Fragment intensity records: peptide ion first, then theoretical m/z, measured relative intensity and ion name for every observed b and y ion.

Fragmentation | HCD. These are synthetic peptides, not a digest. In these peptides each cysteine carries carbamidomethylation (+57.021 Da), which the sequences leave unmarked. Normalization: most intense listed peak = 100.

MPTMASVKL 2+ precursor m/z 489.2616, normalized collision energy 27
132.102 9 y1
229.101 10 b2
260.197 15 y2
324.691 2 y6++
330.148 10 b3
359.265 2 y3
375.215 4 y7++
423.741 100 y8++
446.297 5 y4
461.189 2 b4
517.334 17 y5
532.226 4 b5
619.258 3 b6
648.375 17 y6
718.326 7 b7
749.423 37 y7
846.475 71 y8

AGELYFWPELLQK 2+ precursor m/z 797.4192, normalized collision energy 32
129.066 15 b2
147.113 4 y1
258.108 60 b3
275.171 10 y2
364.221 1 y6++
371.193 19 b4
388.255 14 y3
457.261 1 y7++
501.340 14 y4
534.256 7 b5
630.382 4 y5
681.324 4 b6
727.435 100 y6
867.404 4 b7
913.514 56 y7
1060.583 48 y8
1093.499 1 b9
1206.583 1 b10
1223.646 32 y9
1336.730 5 y10

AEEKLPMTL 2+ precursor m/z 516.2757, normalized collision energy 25
132.102 58 y1
201.087 67 b2
233.150 96 y2
330.130 6 b3
334.684 13 b6++
400.205 3 b7++
450.728 31 b8++
458.225 11 b4
461.243 42 y4
480.757 5 y8++
571.309 51 b5
574.327 10 y5
668.361 7 b6
702.422 18 y6
799.402 100 b7
831.464 94 y7
900.450 65 b8
960.507 3 y8

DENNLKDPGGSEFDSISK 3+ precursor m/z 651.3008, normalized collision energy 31
147.113 17 y1
234.145 50 y2
245.077 58 b2
347.229 10 y3
348.682 7 y6++
359.120 12 b3
413.203 3 y7++
415.188 4 b7++
434.261 37 y4
456.719 6 y8++
473.163 19 b4
492.225 6 b9++
520.736 4 b10++
549.288 47 y5
562.267 66 y11++
586.247 26 b5
619.780 10 y12++
683.828 42 y13++
696.356 100 y6
714.342 5 b6
740.370 21 y14++
797.391 17 y15++
825.399 43 y7
829.369 58 b7
854.413 36 y16++
912.431 24 y8
969.452 34 y9
983.443 8 b9
1026.474 28 y10
1040.464 10 b10
1123.527 54 y11
1238.554 17 y12

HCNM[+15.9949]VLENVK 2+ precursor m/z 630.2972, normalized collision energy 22
147.113 100 y1
246.181 20 y2
298.097 54 b2
360.224 25 y3
489.267 15 y4
507.710 17 b8++
557.244 28 b9++
561.768 77 y9++
602.351 11 y5
658.244 17 b5
771.328 12 b6
900.370 28 b7
962.498 47 y8
1014.413 31 b8
1122.528 34 y9

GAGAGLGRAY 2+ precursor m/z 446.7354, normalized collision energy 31
129.066 30 b2
182.081 37 y1
186.087 54 b3
253.118 4 y2
257.124 14 b4
290.166 3 y5++
314.146 4 b5
318.677 4 y6++
354.195 4 y7++
356.198 2 b9++
382.706 2 y8++
409.219 13 y3
418.225 1 y9++
427.230 2 b6
466.241 68 y4
579.325 25 y5
636.346 100 y6
640.353 2 b8
707.383 11 y7
711.390 2 b9
764.405 29 y8

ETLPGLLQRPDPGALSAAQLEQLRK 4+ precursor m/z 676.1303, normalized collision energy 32
147.113 5 y1
231.098 18 b2
303.214 4 y2
344.182 2 b3
393.745 5 y6++
416.298 4 y3
457.775 4 y7++
493.293 8 y8++
494.619 2 y14+++
528.812 7 y9++
544.357 11 y4
572.328 11 y10++
611.340 2 b6
617.346 4 y17+++
628.870 3 y11++
660.032 10 y18+++
664.388 2 y12++
673.399 23 y5
687.872 8 b13++
697.727 15 y19+++
723.391 9 b14++
735.422 9 y20+++
741.425 35 y14++
754.429 37 y21+++
786.780 100 y22+++
824.475 8 y23+++
847.465 4 y16++
914.542 20 y7
925.516 4 y17++
985.579 16 y8
989.545 4 y18++
1046.087 5 y19++
1056.616 8 y9
1131.140 2 y21++
1143.648 14 y10
1481.844 3 y14

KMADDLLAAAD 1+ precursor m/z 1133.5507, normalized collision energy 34
205.082 6 y2
260.143 11 b2
276.119 3 y3
331.180 40 b3
347.156 4 y4
446.207 76 b4
460.240 2 y5
561.234 88 b5
674.318 98 b6
787.402 100 b7
858.439 83 b8
929.476 63 b9
1000.513 27 b10

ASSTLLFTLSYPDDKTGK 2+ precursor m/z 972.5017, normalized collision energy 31
147.113 2 y1
159.076 3 b2
204.134 7 y2
305.182 14 y3
347.156 10 b4
433.277 19 y4
460.240 22 b5
548.304 23 y5
573.324 10 b6
663.331 3 y6
686.343 4 y12++
720.393 3 b7
742.885 6 y13++
760.384 100 y7
799.427 3 y14++
923.447 40 y8
1010.479 67 y9
1123.563 36 y10
1224.611 56 y11
1371.679 52 y12
1484.763 20 y13

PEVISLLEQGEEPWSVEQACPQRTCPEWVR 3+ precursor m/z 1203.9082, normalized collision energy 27
175.119 9 y1
227.103 52 b2
326.171 100 b3
439.255 48 b4
460.267 5 y3
526.287 26 b5
639.371 34 b6
664.830 7 y10++
686.362 6 y5
744.845 5 y11++
752.455 29 b7
780.364 4 y12++
844.393 9 y13++
881.498 19 b8
908.914 8 y14++
947.440 3 y7
1001.965 10 y16++
1009.556 19 b9
1066.578 4 b10
1143.531 49 y18++
1208.052 16 y19++
1272.573 19 y20++
1301.084 52 y21++
1324.663 10 b12
1365.113 30 y22++
1429.635 44 y23++
1486.177 34 y24++
1542.719 14 y25++
1586.235 28 y26++
1642.777 8 y27++
1692.311 3 y28++

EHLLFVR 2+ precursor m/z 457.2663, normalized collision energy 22
175.119 9 y1
267.109 46 b2
274.187 11 y2
380.193 24 b3
392.745 34 y6++
421.256 42 y3
493.277 5 b4
534.340 62 y4
640.345 2 b5
647.424 100 y5
739.414 2 b6